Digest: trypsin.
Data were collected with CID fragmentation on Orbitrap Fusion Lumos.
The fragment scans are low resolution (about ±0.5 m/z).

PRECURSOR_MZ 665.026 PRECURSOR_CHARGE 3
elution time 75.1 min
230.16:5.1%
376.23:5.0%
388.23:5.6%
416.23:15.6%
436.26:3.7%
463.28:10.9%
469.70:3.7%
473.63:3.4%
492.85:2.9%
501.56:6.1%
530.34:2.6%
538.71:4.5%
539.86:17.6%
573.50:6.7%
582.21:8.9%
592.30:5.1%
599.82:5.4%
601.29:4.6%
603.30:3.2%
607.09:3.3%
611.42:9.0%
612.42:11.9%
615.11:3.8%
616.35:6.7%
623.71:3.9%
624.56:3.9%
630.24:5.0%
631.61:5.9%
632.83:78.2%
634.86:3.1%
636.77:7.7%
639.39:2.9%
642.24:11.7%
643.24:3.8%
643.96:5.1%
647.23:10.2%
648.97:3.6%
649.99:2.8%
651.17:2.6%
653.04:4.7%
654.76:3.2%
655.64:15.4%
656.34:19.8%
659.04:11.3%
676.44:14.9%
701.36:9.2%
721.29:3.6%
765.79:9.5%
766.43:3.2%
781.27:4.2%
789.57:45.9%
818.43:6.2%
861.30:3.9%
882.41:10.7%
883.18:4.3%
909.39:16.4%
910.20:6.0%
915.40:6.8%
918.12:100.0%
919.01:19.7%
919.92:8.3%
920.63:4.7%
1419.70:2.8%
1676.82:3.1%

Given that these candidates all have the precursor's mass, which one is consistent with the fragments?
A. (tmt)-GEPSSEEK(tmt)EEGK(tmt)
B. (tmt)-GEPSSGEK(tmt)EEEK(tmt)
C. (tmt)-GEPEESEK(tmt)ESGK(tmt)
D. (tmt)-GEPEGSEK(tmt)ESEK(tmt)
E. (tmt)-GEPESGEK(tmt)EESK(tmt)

The answer is E, (tmt)-GEPESGEK(tmt)EESK(tmt).

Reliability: 0.99
Fragment annotation: 376.23 [y1+], 463.28 [y2+], 592.30 [y3+], 721.29 [y4+], 539.86 [y5++], 632.83 [y7++], 676.44 [y8++], 789.57 [y10++], 416.23 [b2+], 642.24 [b4+], 915.40 [b7+], 636.77 [b8++], 765.79 [b10++], 388.23 [a2+], 701.36 [b9++ or a5+], 659.04 [prec-H2O+++], 643.24 [b4+ M+1]